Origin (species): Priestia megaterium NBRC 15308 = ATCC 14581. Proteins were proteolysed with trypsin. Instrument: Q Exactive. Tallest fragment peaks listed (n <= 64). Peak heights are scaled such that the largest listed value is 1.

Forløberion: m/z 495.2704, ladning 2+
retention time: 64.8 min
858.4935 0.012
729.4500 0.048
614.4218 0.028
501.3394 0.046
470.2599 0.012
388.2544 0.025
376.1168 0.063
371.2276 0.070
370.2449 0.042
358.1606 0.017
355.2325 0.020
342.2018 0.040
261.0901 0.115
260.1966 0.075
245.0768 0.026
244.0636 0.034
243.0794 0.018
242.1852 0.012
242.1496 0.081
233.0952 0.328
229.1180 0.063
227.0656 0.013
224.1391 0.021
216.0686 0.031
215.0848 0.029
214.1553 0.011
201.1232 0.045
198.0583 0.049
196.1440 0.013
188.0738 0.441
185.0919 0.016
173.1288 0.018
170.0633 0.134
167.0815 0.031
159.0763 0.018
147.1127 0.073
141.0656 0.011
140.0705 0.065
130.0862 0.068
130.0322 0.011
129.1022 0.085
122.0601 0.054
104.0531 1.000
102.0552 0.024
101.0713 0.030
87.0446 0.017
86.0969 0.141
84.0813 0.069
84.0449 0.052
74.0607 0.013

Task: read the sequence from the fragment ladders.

The precursor ion at m/z 495.2704 carries charge 2+, so its neutral mass is 988.526 Da.

Stepping through the y ions from the C-terminus, beginning from water plus a proton (19.018):
y1 147.1127: +128.0949 = K
y2 260.1966: +113.0839 = L/I
y3 388.2544: +128.0578 = Q
y4 501.3394: +113.0850 = L/I
y5 614.4218: +113.0824 = L/I
y6 729.4500: +115.0282 = D
y7 858.4935: +129.0435 = E
Delta (MH+ - last y): 131.04 = M

b fragments, read from the N-terminus, starting with one proton (1.007):
b2 261.0901: +260.0828 = a gap that fits E + M (order open)
b3 376.1168: +115.0267 = D

With a calculated mass of 988.526 Da, MEDLLQLK is the matched peptide. These steps cannot tell L from I.

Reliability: 99%
Fragment matches: y1+ +K 147.1127, y2+ +L 260.1966, y3+ +Q 388.2544, y4+ +L 501.3394, y5+ +L 614.4218, y6+ +D 729.4500, y7+ +E 858.4935, b2+ +ME 261.0901, b3+ +D 376.1168, y1-H2O+ 129.1022, y1-NH3+ 130.0862, y2-H2O+ 242.1852, y3-H2O+ 370.2449, y3-NH3+ 371.2276, b2-H2O+ 243.0794, a2+ 233.0952, internal DL-CO 201.1232, internal LQ-CO 214.1553, internal ED-H2O 227.0656, internal DL 229.1180, internal LQ 242.1496, internal ED 245.0768, internal DLL 342.2018, internal LLQ 355.2325, internal EDL 358.1606, internal DLLQ 470.2599, imm E-H2O 84.0449, imm K-NH3 84.0813, imm L/I 86.0969, imm Q 101.0713, imm E 102.0552, imm M 104.0531